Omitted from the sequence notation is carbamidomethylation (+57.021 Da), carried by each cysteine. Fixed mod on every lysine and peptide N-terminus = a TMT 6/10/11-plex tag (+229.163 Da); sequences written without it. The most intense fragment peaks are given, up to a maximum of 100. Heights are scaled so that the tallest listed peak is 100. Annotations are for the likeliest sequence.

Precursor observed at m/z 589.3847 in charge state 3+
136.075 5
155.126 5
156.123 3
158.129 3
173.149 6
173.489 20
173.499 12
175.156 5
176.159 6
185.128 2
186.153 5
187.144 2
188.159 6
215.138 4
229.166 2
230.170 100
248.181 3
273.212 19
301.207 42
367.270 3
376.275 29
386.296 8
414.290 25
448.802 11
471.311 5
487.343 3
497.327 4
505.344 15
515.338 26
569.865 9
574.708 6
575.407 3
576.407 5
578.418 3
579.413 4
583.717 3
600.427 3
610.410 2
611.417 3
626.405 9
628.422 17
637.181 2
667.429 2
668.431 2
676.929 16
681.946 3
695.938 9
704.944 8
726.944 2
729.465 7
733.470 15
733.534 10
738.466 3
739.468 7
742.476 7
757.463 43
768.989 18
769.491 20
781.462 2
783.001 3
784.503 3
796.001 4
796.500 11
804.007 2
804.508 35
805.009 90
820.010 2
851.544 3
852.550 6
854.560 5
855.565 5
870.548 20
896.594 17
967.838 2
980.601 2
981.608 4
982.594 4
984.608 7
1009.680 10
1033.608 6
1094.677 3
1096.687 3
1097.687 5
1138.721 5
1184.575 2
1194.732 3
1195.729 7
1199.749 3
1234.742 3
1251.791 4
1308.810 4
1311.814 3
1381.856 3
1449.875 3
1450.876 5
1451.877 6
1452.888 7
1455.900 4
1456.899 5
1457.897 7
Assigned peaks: y1 376.275 | y2 733.534 | y2(2+) 367.270 | y3 896.594 | y3(2+) 448.802 | y4 1009.680 | y4(2+) 505.344 | y5 1138.721 | y5(2+) 569.865 | y6(2+) 626.405 | y7(2+) 676.929 | y8(2+) 733.470 | b1 301.207 | b2 414.290 | b3 515.338 | b4 628.422 | b5 757.463 | b6 870.548 | b7 1033.608 | b8(2+) 695.938 | b3-H2O 497.327 | b4-H2O 610.410 | a1 273.212 | a2 386.296 | a3 487.343 | a4 600.427 | a5 729.465 | int. LT-CO 187.144 | int. LT 215.138 | immonium Y 136.075 | whole tag 230.170
Best match: ALTLEIYKK (confidence 0.99)
PTMs: only the fixed ones
Molecular formula: C75[13C]12H147N14[15N]3O20
Precursor mass error: +0.0 ppm
Backbone bonds with an ion: 8 of 8
Protein's organism: Sus scrofa
Precursor neutral mass: 1765.132 Da

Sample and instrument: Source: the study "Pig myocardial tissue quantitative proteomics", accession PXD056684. The sample was taken from Sus scrofa domesticus. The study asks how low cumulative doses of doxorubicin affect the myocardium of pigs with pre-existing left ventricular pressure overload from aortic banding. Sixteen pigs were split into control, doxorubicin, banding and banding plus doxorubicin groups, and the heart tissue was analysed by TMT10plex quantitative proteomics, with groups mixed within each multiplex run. Recorded for this sample: strain: Large White; material: myocardial tissue. Peptides were generated by digestion with trypsin. MS/MS on Orbitrap Fusion, fragmentation by HCD.